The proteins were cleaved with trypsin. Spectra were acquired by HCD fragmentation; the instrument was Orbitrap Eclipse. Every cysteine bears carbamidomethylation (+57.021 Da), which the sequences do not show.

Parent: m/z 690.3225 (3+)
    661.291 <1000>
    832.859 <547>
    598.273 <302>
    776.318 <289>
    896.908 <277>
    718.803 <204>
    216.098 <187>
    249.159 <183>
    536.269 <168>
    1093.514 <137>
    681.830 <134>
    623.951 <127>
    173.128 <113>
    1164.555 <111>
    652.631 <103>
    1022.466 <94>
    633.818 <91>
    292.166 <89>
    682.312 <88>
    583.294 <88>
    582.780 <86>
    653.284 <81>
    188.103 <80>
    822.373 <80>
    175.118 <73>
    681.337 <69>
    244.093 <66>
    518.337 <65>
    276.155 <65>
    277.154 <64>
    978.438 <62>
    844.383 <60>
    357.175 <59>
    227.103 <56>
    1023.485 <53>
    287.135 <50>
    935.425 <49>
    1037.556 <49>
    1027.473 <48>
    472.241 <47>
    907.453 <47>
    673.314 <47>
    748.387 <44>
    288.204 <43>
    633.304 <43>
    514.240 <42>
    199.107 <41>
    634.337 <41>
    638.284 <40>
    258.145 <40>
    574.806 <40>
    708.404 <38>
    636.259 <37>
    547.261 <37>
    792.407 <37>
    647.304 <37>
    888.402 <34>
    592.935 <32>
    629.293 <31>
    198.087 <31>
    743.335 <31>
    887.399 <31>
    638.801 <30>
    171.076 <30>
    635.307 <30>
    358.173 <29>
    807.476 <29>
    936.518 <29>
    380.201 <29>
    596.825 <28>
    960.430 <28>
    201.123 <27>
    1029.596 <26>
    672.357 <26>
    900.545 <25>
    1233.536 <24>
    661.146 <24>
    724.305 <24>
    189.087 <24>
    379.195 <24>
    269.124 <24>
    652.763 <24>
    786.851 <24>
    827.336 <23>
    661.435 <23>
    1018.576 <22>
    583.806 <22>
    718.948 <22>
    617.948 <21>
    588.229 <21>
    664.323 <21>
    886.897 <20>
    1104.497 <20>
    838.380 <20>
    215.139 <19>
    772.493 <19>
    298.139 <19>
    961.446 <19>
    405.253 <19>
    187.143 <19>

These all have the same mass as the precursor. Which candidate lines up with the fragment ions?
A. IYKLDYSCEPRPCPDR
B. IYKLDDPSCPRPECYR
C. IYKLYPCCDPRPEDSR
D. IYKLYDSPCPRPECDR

Final answer: B, IYKLDDPSCPRPECYR.

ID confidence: very high, 99%
Peaks accounted for:
y1+	175.118
a2+	249.159
b2+	277.154
b3+	405.253
int. KLDD	472.241
b4+	518.337
y14+++	598.273
y15+++	652.631
y10++	661.291
b11-H2O++	664.323
y11++	718.803
y5+	724.305
b6+	748.387
y12++	776.318
y13++	832.859
y14-NH3++	888.402
y14++	896.908
y7-NH3+	960.430
y15++	978.438